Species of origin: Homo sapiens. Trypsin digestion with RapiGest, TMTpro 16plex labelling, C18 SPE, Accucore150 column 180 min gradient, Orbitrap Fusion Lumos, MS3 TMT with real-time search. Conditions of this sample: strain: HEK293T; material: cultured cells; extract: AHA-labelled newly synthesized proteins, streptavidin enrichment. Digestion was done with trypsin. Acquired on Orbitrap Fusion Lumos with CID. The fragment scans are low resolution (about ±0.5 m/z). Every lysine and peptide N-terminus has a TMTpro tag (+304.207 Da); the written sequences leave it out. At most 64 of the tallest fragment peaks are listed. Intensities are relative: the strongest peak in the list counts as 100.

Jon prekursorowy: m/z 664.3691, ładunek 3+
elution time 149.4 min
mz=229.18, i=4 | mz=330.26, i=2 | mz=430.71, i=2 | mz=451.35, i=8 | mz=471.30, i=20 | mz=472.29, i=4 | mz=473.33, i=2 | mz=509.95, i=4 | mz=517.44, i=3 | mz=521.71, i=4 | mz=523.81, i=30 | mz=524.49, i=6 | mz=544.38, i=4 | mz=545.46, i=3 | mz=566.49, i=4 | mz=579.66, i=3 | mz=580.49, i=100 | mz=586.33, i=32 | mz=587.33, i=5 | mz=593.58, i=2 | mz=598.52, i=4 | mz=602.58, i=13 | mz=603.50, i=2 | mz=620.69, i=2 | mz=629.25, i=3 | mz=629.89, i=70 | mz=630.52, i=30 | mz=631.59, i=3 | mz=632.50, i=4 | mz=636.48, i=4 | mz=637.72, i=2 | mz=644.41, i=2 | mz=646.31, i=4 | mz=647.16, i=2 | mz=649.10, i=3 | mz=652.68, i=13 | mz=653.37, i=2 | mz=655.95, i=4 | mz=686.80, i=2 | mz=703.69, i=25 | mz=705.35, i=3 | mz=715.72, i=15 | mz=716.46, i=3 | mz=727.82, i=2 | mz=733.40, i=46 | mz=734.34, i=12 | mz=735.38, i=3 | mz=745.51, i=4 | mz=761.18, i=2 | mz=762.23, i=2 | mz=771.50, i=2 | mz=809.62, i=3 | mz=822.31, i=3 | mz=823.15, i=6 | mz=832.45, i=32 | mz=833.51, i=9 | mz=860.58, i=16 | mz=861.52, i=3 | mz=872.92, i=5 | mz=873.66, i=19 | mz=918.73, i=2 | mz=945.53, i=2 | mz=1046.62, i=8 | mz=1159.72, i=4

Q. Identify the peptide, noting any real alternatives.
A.
1) IDVIDWLVFDPAQR, very strong

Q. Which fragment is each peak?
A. y4 = 471.30; y4 isotope = 472.29; b6^2+ = 523.81; y9^2+ = 566.49; b7^2+ = 580.49; y5 = 586.33; y5 isotope = 587.33; b8^2+ = 629.89; b3 = 632.50; b9^2+ = 703.69; y6 = 733.40; y6 isotope = 734.34; b4 = 745.51; b11^2+ = 809.62; y7 = 832.45; y7 isotope = 833.51; b5 = 860.58; b5 isotope = 861.52; y8 = 945.53; b6 = 1046.62; b7 = 1159.72

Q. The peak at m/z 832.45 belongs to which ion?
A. The peak at m/z 832.45 belongs to y7, i.e. the last 7 residues (VFDPAQR), charge 1+.